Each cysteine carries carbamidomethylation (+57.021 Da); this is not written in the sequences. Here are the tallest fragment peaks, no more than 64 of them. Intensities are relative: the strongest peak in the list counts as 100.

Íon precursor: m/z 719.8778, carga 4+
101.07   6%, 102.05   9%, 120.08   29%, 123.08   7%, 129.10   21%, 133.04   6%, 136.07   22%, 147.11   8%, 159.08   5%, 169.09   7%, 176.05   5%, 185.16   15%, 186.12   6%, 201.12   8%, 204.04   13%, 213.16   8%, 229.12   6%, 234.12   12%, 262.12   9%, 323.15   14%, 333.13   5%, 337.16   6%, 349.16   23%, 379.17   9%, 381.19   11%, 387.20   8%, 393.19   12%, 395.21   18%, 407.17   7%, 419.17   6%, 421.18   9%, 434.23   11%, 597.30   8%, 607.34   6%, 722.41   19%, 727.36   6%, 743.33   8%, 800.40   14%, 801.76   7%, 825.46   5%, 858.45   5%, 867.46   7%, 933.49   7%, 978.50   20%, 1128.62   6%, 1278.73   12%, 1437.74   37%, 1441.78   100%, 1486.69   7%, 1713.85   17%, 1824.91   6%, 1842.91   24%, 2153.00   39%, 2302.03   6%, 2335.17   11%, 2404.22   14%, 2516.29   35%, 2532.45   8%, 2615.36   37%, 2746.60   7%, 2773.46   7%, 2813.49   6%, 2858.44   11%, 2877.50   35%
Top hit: NFVIHRLGDLLISQFSGSNAEQM(ox)RK (0.90)
Mods: oxidation on M23 | Elemental formula: C125H202N38O38S | Theoretical neutral mass: 2875.4763 Da | Precursor mass error: +2.0 ppm | From protein: Rho guanine nucleotide exchange factor 2 (Arhgef2, Q60875) | Protein positions: 313-337 | Order not shown by the fragments: N1-F2, I4-D9, S13-R24
Annotated peaks:
- y23, 2615.36
- y22, 2516.29
- imm. F, 120.08
- y1-H2O, 129.10
- b11, 1278.73
- a2, 234.12
- b2, 262.12
- imm. E, 102.05
- y1, 147.11
- y13 2+, 743.33
- imm. Q, 101.07
- y16, 1824.91

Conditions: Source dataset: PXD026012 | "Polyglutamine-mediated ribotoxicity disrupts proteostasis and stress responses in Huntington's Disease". The study covers Homo sapiens and Mus musculus. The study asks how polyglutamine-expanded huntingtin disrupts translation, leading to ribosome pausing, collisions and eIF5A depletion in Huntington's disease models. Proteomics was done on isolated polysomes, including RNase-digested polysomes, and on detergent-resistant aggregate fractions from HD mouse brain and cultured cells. Cleaved with trypsin. Multiply charged fragments may be listed at their singly charged m/z, since the data were charge-deconvoluted.